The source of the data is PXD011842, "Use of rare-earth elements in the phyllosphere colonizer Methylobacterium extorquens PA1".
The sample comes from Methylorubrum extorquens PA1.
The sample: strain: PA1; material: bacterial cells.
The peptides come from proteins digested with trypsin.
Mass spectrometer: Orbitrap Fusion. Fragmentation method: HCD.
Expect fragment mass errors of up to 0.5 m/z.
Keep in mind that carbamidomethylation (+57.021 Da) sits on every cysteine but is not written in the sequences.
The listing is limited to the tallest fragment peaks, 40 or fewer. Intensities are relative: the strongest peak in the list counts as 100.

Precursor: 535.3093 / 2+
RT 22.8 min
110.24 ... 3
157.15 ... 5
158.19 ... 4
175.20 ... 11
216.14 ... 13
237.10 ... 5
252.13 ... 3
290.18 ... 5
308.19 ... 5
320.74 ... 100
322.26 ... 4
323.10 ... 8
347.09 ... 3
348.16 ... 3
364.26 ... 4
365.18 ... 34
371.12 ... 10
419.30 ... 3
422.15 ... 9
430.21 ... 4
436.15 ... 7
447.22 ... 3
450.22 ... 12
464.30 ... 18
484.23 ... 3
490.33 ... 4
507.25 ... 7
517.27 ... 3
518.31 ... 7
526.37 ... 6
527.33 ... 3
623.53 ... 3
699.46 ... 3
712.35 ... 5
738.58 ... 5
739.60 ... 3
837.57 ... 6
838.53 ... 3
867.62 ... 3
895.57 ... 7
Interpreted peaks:
mz,ion
157.15,y1-18
175.20,y1
216.14,b2
320.74,y5^2
371.12,y3
430.21,b4
623.53,y5-17
699.46,b6
738.58,y6-17
739.60,y6-17 13C
837.57,y7-17
838.53,y7-17 13C
867.62,a8
895.57,b8
Proposed peptide: SQVDIRPVR (confidence 0.98)
Mods: none
Chemical formula: C45H80N16O14
Mass error: +0.1 ppm
Intensity explained: 50%
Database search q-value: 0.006
Species: Methylorubrum extorquens
Residues the ladder does not order: S1-Q2, V3-D4, I5-R6, P7-V8